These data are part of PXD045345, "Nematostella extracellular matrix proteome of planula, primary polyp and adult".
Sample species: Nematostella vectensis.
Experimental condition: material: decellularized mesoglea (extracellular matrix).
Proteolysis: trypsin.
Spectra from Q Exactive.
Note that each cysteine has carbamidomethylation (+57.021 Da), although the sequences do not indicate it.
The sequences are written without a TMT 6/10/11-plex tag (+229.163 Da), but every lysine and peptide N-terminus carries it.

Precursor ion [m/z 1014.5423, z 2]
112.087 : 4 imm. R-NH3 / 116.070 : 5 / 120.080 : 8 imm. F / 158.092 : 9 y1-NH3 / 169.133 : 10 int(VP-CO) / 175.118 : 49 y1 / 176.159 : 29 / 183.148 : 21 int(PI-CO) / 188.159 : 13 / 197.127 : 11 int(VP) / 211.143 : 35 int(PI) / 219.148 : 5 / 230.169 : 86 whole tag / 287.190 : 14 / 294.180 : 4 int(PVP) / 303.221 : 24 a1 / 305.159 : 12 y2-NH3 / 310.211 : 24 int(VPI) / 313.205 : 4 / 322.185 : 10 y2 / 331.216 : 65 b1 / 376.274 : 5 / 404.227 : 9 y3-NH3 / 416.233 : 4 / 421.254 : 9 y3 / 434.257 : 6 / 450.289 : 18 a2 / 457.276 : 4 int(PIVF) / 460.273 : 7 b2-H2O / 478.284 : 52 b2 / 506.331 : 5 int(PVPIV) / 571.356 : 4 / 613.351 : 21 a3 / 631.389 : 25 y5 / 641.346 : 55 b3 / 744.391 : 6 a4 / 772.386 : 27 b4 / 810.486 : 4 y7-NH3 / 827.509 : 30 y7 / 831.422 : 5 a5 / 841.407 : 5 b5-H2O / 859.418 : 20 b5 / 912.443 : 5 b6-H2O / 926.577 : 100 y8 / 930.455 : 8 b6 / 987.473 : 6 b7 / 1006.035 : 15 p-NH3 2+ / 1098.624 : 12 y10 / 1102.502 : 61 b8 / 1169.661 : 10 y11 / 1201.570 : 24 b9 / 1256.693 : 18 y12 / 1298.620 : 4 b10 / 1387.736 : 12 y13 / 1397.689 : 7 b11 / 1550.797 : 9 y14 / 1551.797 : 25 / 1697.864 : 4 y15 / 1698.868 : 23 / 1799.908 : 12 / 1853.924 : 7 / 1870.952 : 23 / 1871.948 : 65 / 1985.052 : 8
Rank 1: TFYMSAGDVPVPIVFR
Conf.: secure
Next best: none
Modified residues: only the fixed ones
Chemical formula: C93[13C]4H147N20[15N]O24S
Calculated monoisotopic mass: 2027.0753 Da
Mass error: -2.6 ppm
Matched intensity: 79%
Species: Nematostella vectensis
Observed mass: 2027.070 Da